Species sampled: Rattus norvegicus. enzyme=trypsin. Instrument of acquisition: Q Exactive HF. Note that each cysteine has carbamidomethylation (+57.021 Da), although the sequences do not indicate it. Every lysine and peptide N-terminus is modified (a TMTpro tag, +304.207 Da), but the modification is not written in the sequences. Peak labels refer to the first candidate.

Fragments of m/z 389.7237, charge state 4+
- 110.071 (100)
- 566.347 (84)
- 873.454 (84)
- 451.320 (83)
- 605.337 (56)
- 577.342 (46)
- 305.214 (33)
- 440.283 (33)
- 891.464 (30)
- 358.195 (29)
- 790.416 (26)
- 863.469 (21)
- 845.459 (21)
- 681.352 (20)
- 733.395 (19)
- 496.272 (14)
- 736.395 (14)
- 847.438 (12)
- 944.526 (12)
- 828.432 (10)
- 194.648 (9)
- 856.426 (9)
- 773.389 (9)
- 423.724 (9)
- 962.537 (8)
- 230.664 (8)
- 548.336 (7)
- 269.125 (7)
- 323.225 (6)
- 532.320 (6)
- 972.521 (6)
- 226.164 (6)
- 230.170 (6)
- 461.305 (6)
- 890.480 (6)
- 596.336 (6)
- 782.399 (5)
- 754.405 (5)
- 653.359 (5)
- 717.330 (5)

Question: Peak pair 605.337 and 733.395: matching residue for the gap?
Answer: The match is glutamine (Q): gap 128.058, residue mass 128.059.

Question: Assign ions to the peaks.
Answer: [(451.32, "y(1)"), (226.16, "y(1)^2"), (566.35, "y(2)"), (605.34, "b(2)"), (733.40, "b(3)"), (790.42, "b(4)"), (891.46, "b(5)"), (548.34, "y(2)-H2O"), (358.20, "b(3)-H2O^2"), (773.39, "b(4)-NH3"), (873.45, "b(5)-H2O"), (972.52, "b(6)-H2O"), (577.34, "a(2)"), (863.47, "a(5)"), (110.07, "imm H"), (305.21, "tag ion")]

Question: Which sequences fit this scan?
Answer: HYQGTVDK (0.99)

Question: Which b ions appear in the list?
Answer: b2, b3, b4 and b5.

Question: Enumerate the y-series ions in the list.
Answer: y1 and y2.